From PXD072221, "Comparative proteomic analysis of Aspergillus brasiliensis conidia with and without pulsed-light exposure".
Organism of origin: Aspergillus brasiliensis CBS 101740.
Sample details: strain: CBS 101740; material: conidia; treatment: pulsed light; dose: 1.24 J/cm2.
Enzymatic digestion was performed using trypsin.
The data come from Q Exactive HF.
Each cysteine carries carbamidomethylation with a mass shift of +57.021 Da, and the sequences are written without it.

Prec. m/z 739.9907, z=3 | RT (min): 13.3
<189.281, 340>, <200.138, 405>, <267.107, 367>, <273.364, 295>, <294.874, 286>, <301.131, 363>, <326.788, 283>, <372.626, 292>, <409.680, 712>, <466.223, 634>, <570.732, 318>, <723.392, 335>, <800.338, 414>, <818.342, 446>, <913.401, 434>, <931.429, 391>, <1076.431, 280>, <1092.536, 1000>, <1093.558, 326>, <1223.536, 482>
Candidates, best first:
1. EHHSQAQLFYNSM(ox)SEHEK (prob. 0.60)
2. other (prob. 0.40)
Measured neutral mass: 2216.950 Da
Peak identities:
- 570.732: y9++
- 267.107: b2
- 818.342: b7
- 409.680: b7++
- 931.429: b8
- 466.223: b8++
- 913.401: y8-CH4SO
- 301.131: b5-H2O++
- 800.338: b7-H2O
- 1223.536: b10-H2O